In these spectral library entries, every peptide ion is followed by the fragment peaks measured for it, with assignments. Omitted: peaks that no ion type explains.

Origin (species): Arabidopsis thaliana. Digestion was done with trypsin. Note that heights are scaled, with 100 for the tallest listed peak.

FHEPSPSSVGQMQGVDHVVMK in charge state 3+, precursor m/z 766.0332
147.112 9 = y1
185.090 8 = internal PS
186.086 7 = internal GQ
257.139 13 = a2
267.106 7 = internal HE
278.152 15 = y2
285.133 100 = b2
352.161 8 = internal VDH
377.221 14 = y3
396.165 7 = b3-H2O
414.176 89 = b3
426.186 7 = b8-H2O²⁺
435.193 4 = b8²⁺
475.720 9 = b9-H2O²⁺
498.249 5 = y9-NH3²⁺
556.269 5 = internal PSSVGQ
572.280 6 = y10²⁺
580.251 4 = b5-H2O
598.258 11 = b5
613.348 18 = y5
636.309 6 = y11²⁺
664.819 11 = y12²⁺
728.376 17 = y6
754.353 5 = a7
782.349 5 = b7
827.438 5 = y7
833.364 6 = b16-H2O²⁺
849.915 35 = y16²⁺
851.367 22 = b8-H2O
869.379 21 = b8
884.461 46 = y8
893.432 4 = y17²⁺
933.442 11 = y18-NH3²⁺
941.957 62 = y18²⁺
951.428 10 = b18-H2O²⁺
968.446 14 = b9
995.496 28 = y9-NH3
997.469 24 = y19-H2O²⁺
1006.474 13 = y19²⁺
1012.518 18 = y9
1025.471 15 = b10
1143.563 33 = y10
1153.524 20 = b11
1284.564 6 = b12
1311.613 9 = y12-NH3
1328.638 36 = y12
1427.710 6 = y13
Match probability: 99%

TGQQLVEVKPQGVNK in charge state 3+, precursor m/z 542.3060
147.112 11 = y1
159.076 18 = b2
185.164 6 = internal LV-CO
186.087 11 = internal GQ
201.123 6 = internal VE-CO
213.159 7 = internal LV
226.118 9 = internal PQ
228.170 5 = internal VK
229.118 8 = internal VE
261.157 9 = y2
287.134 10 = b3
382.207 8 = internal PQGV
415.191 9 = b4
417.244 8 = y4
490.774 8 = y9-H2O²⁺
528.280 10 = b5
549.315 44 = y10²⁺
605.859 14 = y11²⁺
642.355 100 = y6
661.380 22 = y12-NH3²⁺
725.403 8 = y13-NH3²⁺
770.449 26 = y7
998.558 36 = y9
1097.623 14 = y10
Match probability: 99%

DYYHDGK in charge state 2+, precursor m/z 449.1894
147.112 12 = y1
204.134 22 = y2
251.102 100 = a2
279.097 6 = b2
310.146 11 = y5²⁺
319.160 25 = y3
438.208 16 = y4-H2O
456.220 36 = y4
619.282 66 = y5
694.248 10 = b5
Match probability: 98%

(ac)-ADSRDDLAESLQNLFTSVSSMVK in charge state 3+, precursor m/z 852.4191
147.112 8 = y1
173.127 4 = internal SL-CO
200.139 4 = internal NL-CO
201.123 10 = internal SL
228.133 3 = internal NL
243.110 14 = internal QN
246.180 7 = y2
356.191 6 = internal LQN
443.698 6 = b8²⁺
464.256 13 = y4
508.217 4 = b9²⁺
542.729 14 = b10-H2O²⁺
551.285 20 = y5
551.737 8 = b10²⁺
599.277 13 = b11-H2O²⁺
650.350 11 = y6
702.264 17 = b6
729.329 25 = b13²⁺
737.380 27 = y7
785.865 69 = b14²⁺
815.348 39 = b7
838.433 59 = y8
886.387 50 = b8
985.500 100 = y9
1015.427 60 = b9
1074.472 3 = a10
1084.443 37 = b10-H2O
1102.458 53 = b10
1187.552 4 = a11
1212.625 35 = y11
1215.545 45 = b11
1323.653 14 = y12-NH3
1340.680 17 = y12
1343.609 20 = b12
1457.660 21 = b13
Match probability: 90%

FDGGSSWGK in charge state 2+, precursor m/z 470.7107
147.112 23 = y1
159.093 15 = imm W
204.134 20 = y2
235.107 40 = a2
263.102 22 = b2
390.213 23 = y3
477.245 13 = y4
564.277 12 = y5
621.296 10 = y6
678.318 100 = y7
775.333 14 = y8-H2O
793.344 77 = y8
Match probability: 99%